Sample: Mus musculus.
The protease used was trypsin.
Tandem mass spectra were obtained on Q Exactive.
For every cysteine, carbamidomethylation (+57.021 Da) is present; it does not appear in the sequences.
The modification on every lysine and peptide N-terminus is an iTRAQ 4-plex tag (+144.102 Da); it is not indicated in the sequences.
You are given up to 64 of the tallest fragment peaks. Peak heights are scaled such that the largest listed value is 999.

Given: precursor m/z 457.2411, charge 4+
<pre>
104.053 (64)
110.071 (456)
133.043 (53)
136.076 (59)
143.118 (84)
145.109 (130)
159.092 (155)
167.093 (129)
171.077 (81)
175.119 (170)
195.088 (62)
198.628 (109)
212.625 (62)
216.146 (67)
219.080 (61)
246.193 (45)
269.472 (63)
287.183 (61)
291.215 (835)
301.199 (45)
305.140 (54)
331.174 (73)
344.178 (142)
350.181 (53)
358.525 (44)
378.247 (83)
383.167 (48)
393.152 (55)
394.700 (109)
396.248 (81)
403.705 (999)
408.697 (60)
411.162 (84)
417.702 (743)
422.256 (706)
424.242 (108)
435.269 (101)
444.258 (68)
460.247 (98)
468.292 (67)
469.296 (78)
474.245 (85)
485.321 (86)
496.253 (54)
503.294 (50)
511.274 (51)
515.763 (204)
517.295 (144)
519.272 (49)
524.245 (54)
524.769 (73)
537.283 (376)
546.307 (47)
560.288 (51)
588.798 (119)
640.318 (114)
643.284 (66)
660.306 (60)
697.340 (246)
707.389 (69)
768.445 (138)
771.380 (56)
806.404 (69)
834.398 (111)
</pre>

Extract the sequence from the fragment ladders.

The precursor, m/z 457.2411 with charge state 4+, has neutral mass 1824.935 Da.

The y series goes from the C-terminus, and its starting value is water plus a proton (19.018):
y1 291.215: +272.197 = K(+144.10)
y2 422.256: +131.041 = M
y3 537.283: +115.027 = D
y5 707.389: +170.106 = possibly A + V, or G + L/I
From the final y ion to the full peptide (MH+): 1118.55 = an unassigned stretch

b series read N-terminus first; origin at a proton (1.007):
b1 216.146: +215.139 = A with the terminal +144.10
b2 287.183: +71.037 = A
b3 424.242: +137.059 = H
b4 511.274: +87.032 = S
b5 640.318: +129.044 = E
b6 697.340: +57.022 = G
b7 834.398: +137.058 = H

b 834.398 plus y 707.389 differs from the neutral mass plus two protons by 285.16 = possibly E + R, or V + W

These singly charged ions give only part of the sequence: AAHSEGH[285.16][170.106]DMK.

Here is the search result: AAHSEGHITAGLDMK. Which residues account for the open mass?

285.16 = ITA (calculated 285.169)
170.106 = GL (calculated 170.106)
Peptide mass: 1824.940 Da (calculated).

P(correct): 0.99
Identified fragments: 291.215 = y1, 422.256 = y2, 537.283 = y3, 707.389 = y5, 216.146 = b1, 287.183 = b2, 424.242 = b3, 212.625 = b3 2+, 511.274 = b4, 640.318 = b5, 697.340 = b6, 834.398 = b7, 417.702 = b7 2+, 474.245 = b8 2+, 524.769 = b9 2+, 350.181 = b9 3+, 560.288 = b10 2+, 588.798 = b11 2+, 519.272 = y3-H2O, 408.697 = b7-H2O 2+, 515.763 = b9-H2O 2+, 396.248 = a3, 806.404 = a7, 167.093 = int(GH-CO), 195.088 = int(GH), 411.162 = int(HSEG), 104.053 = imm M, 110.071 = imm H, 145.109 = cleaved tag